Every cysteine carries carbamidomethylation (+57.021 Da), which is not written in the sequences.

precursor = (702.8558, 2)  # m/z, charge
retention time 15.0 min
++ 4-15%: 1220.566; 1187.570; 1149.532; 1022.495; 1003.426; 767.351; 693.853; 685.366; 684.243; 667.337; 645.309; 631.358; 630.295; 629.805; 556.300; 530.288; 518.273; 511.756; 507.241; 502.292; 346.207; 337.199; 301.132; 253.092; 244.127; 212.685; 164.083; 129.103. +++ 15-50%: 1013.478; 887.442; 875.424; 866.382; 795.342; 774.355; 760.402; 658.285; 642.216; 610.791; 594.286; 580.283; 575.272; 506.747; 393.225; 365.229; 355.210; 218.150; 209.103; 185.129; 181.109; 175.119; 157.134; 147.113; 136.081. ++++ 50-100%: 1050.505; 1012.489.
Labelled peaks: y1-H2O (129.103) | y1 (147.113) | a2 (157.134) | internal AH-CO (181.109) | b2 (185.129) | internal AH (209.103) | y2 (218.150) | internal HD (253.092) | internal YH (301.132) | y3-H2O (337.199) | y3 (355.210) | a4 (365.229) | b4 (393.225) | a5 (502.292) | y8²⁺ (506.747) | y4 (518.273) | b5 (530.288) | y9²⁺ (575.272) | b10²⁺ (594.286) | y10²⁺ (610.791) | b11²⁺ (629.805) | y5 (631.358) | b6 (645.309) | y11²⁺ (667.337) | precursor-H2O²⁺ (693.853) | y6 (760.402) | b7 (774.355) | y7 (875.424) | b8 (887.442) | y8 (1012.489) | b9 (1050.505) | b10 (1187.570)
Rank 1: AIAHHDELYHAK - 0.99
PTMs: none
Chemical formula: C63H93N19O18
Monoisotopic mass: 1403.6946 Da
Error: +1.7 ppm
Bond coverage: 11 of 11
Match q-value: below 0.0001
Protein's organism: Brucella abortus
Measured neutral mass: 1403.697 Da

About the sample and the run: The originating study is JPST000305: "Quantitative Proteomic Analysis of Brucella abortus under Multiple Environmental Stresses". Source organism: Brucella abortus. Conditions of this sample: strain: 104-M; material: cells. enzyme=trypsin. MS used: Q Exactive.